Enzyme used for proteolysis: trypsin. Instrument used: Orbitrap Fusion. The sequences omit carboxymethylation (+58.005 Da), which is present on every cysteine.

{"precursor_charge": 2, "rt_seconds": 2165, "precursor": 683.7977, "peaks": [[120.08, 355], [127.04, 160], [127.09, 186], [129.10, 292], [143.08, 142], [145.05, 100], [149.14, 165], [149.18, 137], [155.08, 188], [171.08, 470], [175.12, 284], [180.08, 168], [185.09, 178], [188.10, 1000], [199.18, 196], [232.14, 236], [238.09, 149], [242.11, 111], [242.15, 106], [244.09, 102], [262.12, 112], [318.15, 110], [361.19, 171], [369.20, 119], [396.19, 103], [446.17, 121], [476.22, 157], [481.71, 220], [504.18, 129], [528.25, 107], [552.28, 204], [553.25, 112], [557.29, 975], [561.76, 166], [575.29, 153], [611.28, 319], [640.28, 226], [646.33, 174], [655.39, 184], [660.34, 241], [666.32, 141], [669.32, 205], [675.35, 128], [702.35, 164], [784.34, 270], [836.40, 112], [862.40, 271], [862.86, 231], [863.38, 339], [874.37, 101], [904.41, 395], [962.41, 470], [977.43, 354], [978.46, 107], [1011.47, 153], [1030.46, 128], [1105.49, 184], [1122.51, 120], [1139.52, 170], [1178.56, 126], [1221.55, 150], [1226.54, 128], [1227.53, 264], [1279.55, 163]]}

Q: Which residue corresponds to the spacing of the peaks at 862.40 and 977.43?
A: gap=115.03; residue=aspartate (D); residue mass=115.03

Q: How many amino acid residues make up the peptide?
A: Residue count: 12.

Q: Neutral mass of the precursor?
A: 1365.581 Da; that is (m/z − 1.00728) times 2.

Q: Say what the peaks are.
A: 175.12 [y1 +R]; 232.14 [y2 +G]; 361.19 [y3 +E]; 476.22 [y4 +D]; 575.29 [y5 +V]; 646.33 [y6 +A]; 862.40 [y8 +SE]; 977.43 [y9 +D]; 1105.49 [y10 +Q]; 553.25 [y10²⁺]; 262.12 [b2 +FN]; 874.37 [b8-NH3]; 120.08 [imm. F]

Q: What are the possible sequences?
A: FNQDSEAVDEGR [near certain]

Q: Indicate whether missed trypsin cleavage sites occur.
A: No.

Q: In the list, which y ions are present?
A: y1, y2, y3, y4, y5, y6, y8, y9 and y10.